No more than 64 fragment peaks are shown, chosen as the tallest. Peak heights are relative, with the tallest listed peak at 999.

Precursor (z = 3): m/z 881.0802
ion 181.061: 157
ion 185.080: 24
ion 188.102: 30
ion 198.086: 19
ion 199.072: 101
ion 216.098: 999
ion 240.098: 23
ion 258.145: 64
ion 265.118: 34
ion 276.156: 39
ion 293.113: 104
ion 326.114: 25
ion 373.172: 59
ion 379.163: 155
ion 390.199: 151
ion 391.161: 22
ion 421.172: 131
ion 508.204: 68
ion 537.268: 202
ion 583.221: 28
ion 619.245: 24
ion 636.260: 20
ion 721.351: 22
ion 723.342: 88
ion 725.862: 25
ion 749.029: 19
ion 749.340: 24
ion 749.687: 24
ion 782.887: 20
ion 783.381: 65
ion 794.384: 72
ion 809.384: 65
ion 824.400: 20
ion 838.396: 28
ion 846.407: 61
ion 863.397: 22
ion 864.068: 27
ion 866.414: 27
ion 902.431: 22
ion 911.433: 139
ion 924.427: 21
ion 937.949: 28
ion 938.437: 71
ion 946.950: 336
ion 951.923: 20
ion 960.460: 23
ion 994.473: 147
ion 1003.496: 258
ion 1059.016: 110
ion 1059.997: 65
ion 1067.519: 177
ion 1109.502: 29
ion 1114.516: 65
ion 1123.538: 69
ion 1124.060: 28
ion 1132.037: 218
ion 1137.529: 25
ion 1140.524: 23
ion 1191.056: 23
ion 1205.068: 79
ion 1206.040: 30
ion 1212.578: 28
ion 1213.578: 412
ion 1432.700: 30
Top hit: SQYEQLAEQNRK[Carbamidomethyl]DAEAWFNEK
ID confidence: 70%
Other contenders: something else 30%
Precursor neutral mass: 2640.219 Da
Marked peaks: y2+ = 276.156, y3+ = 390.199, y4+ = 537.268, y5+ = 723.342, y6+ = 794.384, y8+ = 994.473, y9+ = 1109.502, y11++ = 725.862, y12++ = 782.887, y14++ = 911.433, y15++ = 946.950, y16++ = 1003.496, y17++ = 1067.519, y18++ = 1132.037, y19++ = 1213.578, y19+++ = 809.384, b2+ = 216.098, b3+ = 379.163, b4+ = 508.204, b5+ = 636.260, b6+ = 749.340, b13++ = 824.400, b15++ = 924.427, y2-H2O+ = 258.145, y3-NH3+ = 373.172, y11-H2O+ = 1432.700, y13-NH3++ = 838.396, y14-H2O++ = 902.431, y15-H2O++ = 937.949, y15-NH3++ = 938.437, y17-NH3++ = 1059.016, y18-NH3++ = 1123.538, y19-NH3++ = 1205.068, b2-H2O+ = 198.086, b2-NH3+ = 199.072, b5-NH3+ = 619.245, a2+ = 188.102, a6+ = 721.351, int. YE-CO = 265.118, int. YE = 293.113, int. FNE = 391.161, int. QYE = 421.172

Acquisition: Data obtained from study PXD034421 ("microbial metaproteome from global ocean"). The sample was obtained from Escherichia coli. The sample: material: seawater plankton. The protein sample was treated with trypsin for digestion. The instrument in this experiment was Q Exactive.